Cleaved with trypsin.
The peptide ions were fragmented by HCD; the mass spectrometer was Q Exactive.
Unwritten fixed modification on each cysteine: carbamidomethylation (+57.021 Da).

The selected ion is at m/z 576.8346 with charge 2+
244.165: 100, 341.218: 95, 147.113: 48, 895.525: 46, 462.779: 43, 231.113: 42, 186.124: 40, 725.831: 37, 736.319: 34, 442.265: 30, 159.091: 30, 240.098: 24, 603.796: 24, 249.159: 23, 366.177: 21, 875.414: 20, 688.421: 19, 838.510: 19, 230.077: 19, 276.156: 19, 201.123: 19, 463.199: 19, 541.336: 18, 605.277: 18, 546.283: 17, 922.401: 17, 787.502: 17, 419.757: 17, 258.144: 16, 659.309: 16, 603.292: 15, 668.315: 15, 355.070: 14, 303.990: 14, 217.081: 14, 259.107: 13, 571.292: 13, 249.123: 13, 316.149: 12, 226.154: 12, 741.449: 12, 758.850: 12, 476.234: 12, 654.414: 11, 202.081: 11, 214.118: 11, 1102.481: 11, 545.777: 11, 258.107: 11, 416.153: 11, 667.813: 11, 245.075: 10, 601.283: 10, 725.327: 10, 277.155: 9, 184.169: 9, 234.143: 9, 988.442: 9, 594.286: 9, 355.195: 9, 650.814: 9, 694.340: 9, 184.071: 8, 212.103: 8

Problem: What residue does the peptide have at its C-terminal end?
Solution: That is lysine (K).

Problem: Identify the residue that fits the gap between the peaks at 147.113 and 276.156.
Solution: Between the peaks lies a gap of 129.043, matching glutamate (E), for which the residue mass is 129.043.

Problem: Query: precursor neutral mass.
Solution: A neutral mass of 1151.655 Da follows from (m/z − 1.00728) × 2.

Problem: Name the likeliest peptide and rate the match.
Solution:
1) VEHVVTVLEK - 0.99

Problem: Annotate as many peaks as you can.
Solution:
147.11,y1
201.12,a2
258.14,y2-18
276.16,y2
366.18,b3
462.78,y8^2
688.42,y6
787.50,y7
Apparently also in the isolation window: NDWMEAEEK, charge 2, m/z 576.24; its peaks: b2 230.08, b3 416.15, y4 476.23, y5 605.28, y6 736.32, y7 922.40